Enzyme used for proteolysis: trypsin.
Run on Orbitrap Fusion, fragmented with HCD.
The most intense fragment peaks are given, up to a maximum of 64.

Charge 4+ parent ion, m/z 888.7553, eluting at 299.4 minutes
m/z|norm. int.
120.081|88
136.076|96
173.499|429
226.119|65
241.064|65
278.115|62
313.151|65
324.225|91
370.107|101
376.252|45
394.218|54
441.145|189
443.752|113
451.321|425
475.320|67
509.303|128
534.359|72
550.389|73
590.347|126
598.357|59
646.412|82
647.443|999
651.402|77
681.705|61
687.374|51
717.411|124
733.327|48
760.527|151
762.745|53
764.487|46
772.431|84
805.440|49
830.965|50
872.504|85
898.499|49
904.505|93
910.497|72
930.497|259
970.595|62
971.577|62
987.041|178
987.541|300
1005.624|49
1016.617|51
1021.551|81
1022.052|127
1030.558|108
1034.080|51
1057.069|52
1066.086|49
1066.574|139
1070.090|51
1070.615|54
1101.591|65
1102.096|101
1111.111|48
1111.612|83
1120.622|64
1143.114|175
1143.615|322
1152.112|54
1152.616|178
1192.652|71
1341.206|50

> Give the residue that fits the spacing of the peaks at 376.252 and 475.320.
The two peaks differ by 99.068; this matches valine (V), residue mass 99.068.

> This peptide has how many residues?
The peptide has 27 residues.

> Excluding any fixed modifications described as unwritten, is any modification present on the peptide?
Affirmative: a TMTpro tag on the N-terminus, oxidation on M9 and a TMTpro tag on K27.

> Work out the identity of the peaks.
451.321 (y1), 550.389 (y2), 647.443 (y3), 324.225 (y3 2+), 760.527 (y4), 376.252 (b1), 475.320 (b2), 590.347 (b3), 805.440 (b5), 904.505 (b6), 717.411 (b10 2+), 930.497 (b14 2+), 987.041 (b15 2+), 1030.558 (b16 2+), 1101.591 (b18 2+), 1152.112 (b19 2+), 1021.551 (b16-H2O 2+), 1022.052 (b16-NH3 2+), 1057.069 (b17-H2O 2+), 1143.114 (b19-H2O 2+), 1143.615 (b19-NH3 2+), 1192.652 (b20-H2O 2+), 278.115 (internal YN), 136.076 (imm Y), 987.541 (b15 2+ isotope), 1102.096 (b18 2+ isotope)

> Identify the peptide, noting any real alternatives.
(tmtpro)-AVDQSVLLM(ox)RPEAELSAATVYNLLPVK(tmtpro)
Certainty: very strong
Other contenders: nothing close

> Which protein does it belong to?
Alpha-2-macroglobulin (A2M, Q7SIH1, Bos taurus), residues 599 to 625.

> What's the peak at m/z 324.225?
m/z 324.225 is due to y3 2+, that is, the last 3 residues (PVK), charge 2+.

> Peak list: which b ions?
b1, b2, b3, b5, b6, b10, b14, b15, b16, b18 and b19.